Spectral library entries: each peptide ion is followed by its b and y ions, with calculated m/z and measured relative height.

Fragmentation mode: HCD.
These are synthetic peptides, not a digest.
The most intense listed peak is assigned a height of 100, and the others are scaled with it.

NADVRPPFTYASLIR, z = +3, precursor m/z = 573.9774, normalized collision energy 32
175.119	10	y1
186.087	22	b2
244.663	1	y4^2+
278.646	1	b5^2+
280.182	1	y5^2+
288.203	4	y2
301.114	5	b3
327.172	3	b6^2+
361.713	2	y6^2+
375.698	1	b7^2+
400.183	1	b4
401.287	5	y3
412.237	1	y7^2+
449.233	1	b8^2+
488.319	32	y4
499.756	1	b9^2+
534.298	1	y9^2+
556.284	5	b5
559.356	41	y5
581.288	1	b10^2+
582.824	12	y10^2+
653.337	1	b6
660.875	18	y11^2+
710.409	87	y12^2+
722.420	26	y6
750.389	1	b7
767.922	100	y13^2+
803.441	22	y14^2+
823.467	17	y7
897.458	3	b8
970.536	3	y8
998.505	4	b9
1067.588	2	y9
1161.569	1	b10
1164.641	12	y10

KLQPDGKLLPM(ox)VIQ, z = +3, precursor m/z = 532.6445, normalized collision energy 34
147.076	100	y1
242.186	6	b2
260.160	22	y2
370.245	36	b3
440.766	4	b8^2+
497.308	55	b9^2+
506.264	3	y4
545.835	8	b10^2+
582.325	8	b5
603.317	4	y5
619.352	38	b11^2+
639.346	2	b6
668.886	31	b12^2+
725.429	1	b13^2+
734.416	2	y13^2+
767.441	5	b7
880.525	5	b8
993.609	15	b9

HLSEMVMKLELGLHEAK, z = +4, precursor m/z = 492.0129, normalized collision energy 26
147.113	50	y1
218.150	36	y2
242.629	48	y4^2+
251.150	59	b2
299.171	7	y5^2+
327.682	6	y6^2+
347.193	11	y3
384.224	49	y7^2+
423.573	23	y11^3+
448.745	8	y8^2+
456.595	10	y12^3+
467.225	61	b4
484.251	100	y4
500.276	21	y13^3+
505.287	40	y9^2+
535.280	8	b9^2+
540.286	11	b14^3+
569.335	59	y10^2+
572.300	44	y15^3+
583.301	68	b15^3+
598.265	64	b5
599.802	51	b10^2+
606.980	23	b16^3+
609.995	26	y16^3+
634.855	71	y11^2+
654.357	38	y6
684.389	34	y12^2+
697.334	64	b6
741.396	20	b13^2+
749.910	29	y13^2+
767.441	9	y7
828.374	35	b7
896.484	7	y8
1009.568	9	y9

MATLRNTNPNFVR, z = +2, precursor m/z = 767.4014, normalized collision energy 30
175.119	100	y1
203.085	16	b2
274.187	13	y2
304.133	25	b3
557.277	12	b10^2+
559.297	8	y9^2+
573.318	14	b5
615.839	11	y10^2+
630.811	26	b11^2+
632.352	49	y5
687.361	8	b6
746.394	51	y6
788.408	11	b7
847.442	21	y7
902.451	59	b8
961.485	49	y8
1113.547	23	b10
1331.718	23	y11
1359.684	42	b12

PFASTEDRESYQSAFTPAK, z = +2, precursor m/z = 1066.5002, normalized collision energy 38
147.113	30	y1
218.150	30	y2
245.128	28	b2
315.203	100	y3
316.166	17	b3
403.198	3	b4
416.250	23	y4
633.288	3	b6
706.310	12	b12^2+
749.826	12	b13^2+
1033.458	3	b9
1120.491	3	b10
1283.554	3	b11

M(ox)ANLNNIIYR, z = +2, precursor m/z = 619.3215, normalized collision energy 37
175.119	50	y1
219.080	86	b2
333.123	37	b3
338.182	55	y2
446.207	8	b4
451.266	59	y3
560.250	1	b5
564.350	29	y4
674.293	2	b6
678.393	44	y5
787.377	1	b7
792.436	100	y6
905.520	79	y7
1019.563	92	y8
1090.600	30	y9

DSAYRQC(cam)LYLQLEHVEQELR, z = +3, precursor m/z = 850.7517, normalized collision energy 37
175.119	78	y1
288.203	57	y2
455.741	45	y7^2+
579.256	41	b9^2+
674.347	68	y5
773.415	100	y6
881.357	48	b7
910.474	98	y7
994.441	51	b8
1039.517	54	y8
1152.601	57	y9
1157.504	58	b9
1270.589	44	b10
1280.659	34	y10
1640.774	32	b13

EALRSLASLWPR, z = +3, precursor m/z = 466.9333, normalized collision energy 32
136.589	2	y2^2+
175.119	29	y1
201.087	2	b2
229.629	2	y3^2+
272.172	68	y2
286.171	3	y4^2+
458.251	100	y3
470.272	1	b4
543.314	4	y9^2+
557.304	5	b5
571.335	34	y4
599.856	24	y10^2+
635.375	13	y11^2+
658.367	67	y5
670.388	9	b6
729.404	34	y6
741.425	11	b7
828.457	14	b8
929.520	2	y8
941.541	6	b9

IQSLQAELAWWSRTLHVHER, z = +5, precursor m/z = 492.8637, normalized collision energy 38
175.119	68	y1
242.150	38	b2
329.182	37	b3
339.178	16	y5^2+
441.220	39	y3
446.243	21	y7^2+
502.929	26	y11^3+
540.289	29	y4
567.810	32	y9^2+
660.850	100	y10^2+
753.889	78	y11^2+
789.408	76	y12^2+
790.432	24	y6
845.950	23	y13^2+
891.480	15	y7

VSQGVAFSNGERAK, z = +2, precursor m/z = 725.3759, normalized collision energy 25
147.113	8	y1
218.150	5	y2
315.166	6	b3
372.188	29	b4
374.251	13	y3
471.256	27	b5
542.293	13	b6
560.315	7	y5
568.296	16	y11^2+
632.326	63	y12^2+
674.358	13	y6
675.842	56	y13^2+
689.362	10	b7
761.390	38	y7
890.437	5	b9
908.458	62	y8
979.496	100	y9
1078.564	13	y10
1135.585	31	y11
1232.602	5	b12
1303.639	6	b13

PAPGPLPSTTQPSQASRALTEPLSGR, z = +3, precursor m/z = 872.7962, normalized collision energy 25
169.097	13	b2
266.150	2	b3
323.171	9	b4
529.309	6	y5
533.308	13	b6
759.400	2	y7
785.421	10	y15^2+
849.450	4	y16^2+
872.484	10	y8
899.974	6	y17^2+
950.498	3	y18^2+
994.014	5	y19^2+
1042.540	100	y20^2+
1044.540	3	b21^2+
1099.082	2	y21^2+
1147.609	19	y22^2+
1176.119	10	y23^2+
1224.646	15	y24^2+
1260.164	2	y25^2+

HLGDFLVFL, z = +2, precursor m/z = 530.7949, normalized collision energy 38
132.102	28	y1
251.150	57	b2
279.170	82	y2
308.172	5	b3
423.199	43	b4
570.267	90	b5
683.351	100	b6
782.420	33	b7
929.488	1	b8

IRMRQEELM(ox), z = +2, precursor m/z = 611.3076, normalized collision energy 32
166.053	47	y1
270.192	7	b2
279.137	12	y2
279.171	4	b4^2+
343.200	5	b5^2+
407.721	33	b6^2+
472.243	100	b7^2+
528.785	43	b8^2+
952.423	11	y7
1056.562	5	b8